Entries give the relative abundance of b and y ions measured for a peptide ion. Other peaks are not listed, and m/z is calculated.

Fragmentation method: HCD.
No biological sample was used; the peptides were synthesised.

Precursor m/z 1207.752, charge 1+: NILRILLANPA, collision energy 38
{187.108, 23} <y(2)>
{228.134, 100} <b(2)>
{341.218, 45} <b(3)>
{497.319, 55} <b(4)>
{610.404, 7} <b(5)>
{723.488, 18} <b(6)>
{836.572, 11} <b(7)>
{867.541, 7} <y(8)>
{907.609, 14} <b(8)>
{1021.652, 28} <b(9)>

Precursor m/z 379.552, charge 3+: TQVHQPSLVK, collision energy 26
{147.113, 51} <y(1)>
{230.114, 35} <b(2)>
{233.624, 6} <b(4)²⁺>
{246.181, 28} <y(2)>
{272.179, 22} <y(5)²⁺>
{297.653, 7} <b(5)²⁺>
{329.182, 5} <b(3)>
{359.265, 10} <y(3)>
{389.696, 3} <b(7)²⁺>
{404.737, 66} <y(7)²⁺>
{446.297, 14} <y(4)>
{454.272, 52} <y(8)²⁺>
{466.241, 18} <b(4)>
{518.301, 11} <y(9)²⁺>
{543.350, 100} <y(5)>
{594.299, 10} <b(5)>
{671.409, 21} <y(6)>
{778.384, 4} <b(7)>
{808.468, 13} <y(7)>
{891.468, 4} <b(8)>

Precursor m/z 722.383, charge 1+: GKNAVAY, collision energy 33
{182.081, 7} <y(1)>
{186.124, 49} <b(2)>
{253.118, 7} <y(2)>
{300.167, 29} <b(3)>
{371.204, 100} <b(4)>
{470.272, 93} <b(5)>
{541.309, 52} <b(6)>

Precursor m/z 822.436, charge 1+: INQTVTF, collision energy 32
{228.134, 89} <b(2)>
{267.134, 38} <y(2)>
{356.193, 100} <b(3)>
{457.241, 75} <b(4)>
{556.309, 21} <b(5)>
{595.309, 7} <y(5)>

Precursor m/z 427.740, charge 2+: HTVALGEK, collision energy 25
{147.113, 44} <y(1)>
{239.114, 71} <b(2)>
{276.155, 6} <y(2)>
{333.177, 33} <y(3)>
{338.182, 6} <b(3)>
{409.219, 14} <b(4)>
{446.261, 8} <y(4)>
{517.298, 27} <y(5)>
{522.303, 12} <b(5)>
{579.325, 16} <b(6)>
{616.366, 70} <y(6)>
{708.367, 25} <b(7)>
{717.414, 100} <y(7)>

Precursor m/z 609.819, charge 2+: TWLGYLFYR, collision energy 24
{175.119, 2} <y(1)>
{288.134, 79} <b(2)>
{338.182, 3} <y(2)>
{401.218, 9} <b(3)>
{458.240, 2} <b(4)>
{466.255, 1} <y(7)²⁺>
{485.251, 7} <y(3)>
{559.295, 2} <y(8)²⁺>
{598.335, 11} <y(4)>
{621.303, 1} <b(5)>
{761.398, 10} <y(5)>
{818.420, 68} <y(6)>
{931.504, 100} <y(7)>

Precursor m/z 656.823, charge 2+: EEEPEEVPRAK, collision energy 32
{147.113, 4} <y(1)>
{218.150, 3} <y(2)>
{259.092, 34} <b(2)>
{374.251, 3} <y(3)>
{388.135, 10} <b(3)>
{414.732, 1} <y(7)²⁺>
{463.259, 92} <y(8)²⁺>
{471.304, 61} <y(4)>
{485.188, 2} <b(4)>
{527.780, 4} <y(9)²⁺>
{570.372, 27} <y(5)>
{592.301, 2} <y(10)²⁺>
{699.415, 30} <y(6)>
{743.273, 2} <b(6)>
{828.457, 16} <y(7)>
{842.341, 2} <b(7)>
{925.510, 100} <y(8)>
{1054.553, 10} <y(9)>
{1166.532, 2} <b(10)>

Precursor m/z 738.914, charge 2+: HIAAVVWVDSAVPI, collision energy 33
{132.102, 4} <y(1)>
{229.155, 100} <y(2)>
{251.150, 4} <b(2)>
{389.224, 9} <b(7)²⁺>
{393.224, 4} <b(4)>
{399.260, 12} <y(4)>
{438.758, 11} <b(8)²⁺>
{492.293, 14} <b(5)>
{591.361, 24} <b(6)>
{777.441, 20} <b(7)>
{876.509, 9} <b(8)>
{991.536, 5} <b(9)>
{1078.568, 5} <b(10)>
{1149.605, 8} <b(11)>
{1248.674, 9} <b(12)>

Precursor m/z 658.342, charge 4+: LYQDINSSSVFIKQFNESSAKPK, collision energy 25
{244.166, 25} <y(2)>
{277.155, 67} <b(2)>
{405.213, 17} <b(3)>
{508.612, 8} <y(13)³⁺>
{520.240, 25} <b(4)>
{530.330, 17} <y(5)>
{617.362, 33} <y(6)>
{632.338, 33} <y(11)²⁺>
{633.324, 25} <b(5)>
{666.681, 25} <y(18)³⁺>
{688.880, 33} <y(12)²⁺>
{704.376, 8} <y(19)³⁺>
{742.718, 25} <y(20)³⁺>
{746.404, 17} <y(7)>
{747.367, 17} <b(6)>
{748.393, 8} <b(13)²⁺>
{762.414, 100} <y(13)²⁺>
{785.404, 83} <y(21)³⁺>
{811.949, 25} <y(14)²⁺>
{834.399, 17} <b(7)>
{839.759, 17} <y(22)³⁺>
{855.465, 50} <y(15)²⁺>
{860.447, 8} <y(8)>
{898.981, 25} <y(16)²⁺>
{942.497, 33} <y(17)²⁺>
{942.978, 25} <b(16)²⁺>
{999.518, 33} <y(18)²⁺>
{1113.574, 8} <y(20)²⁺>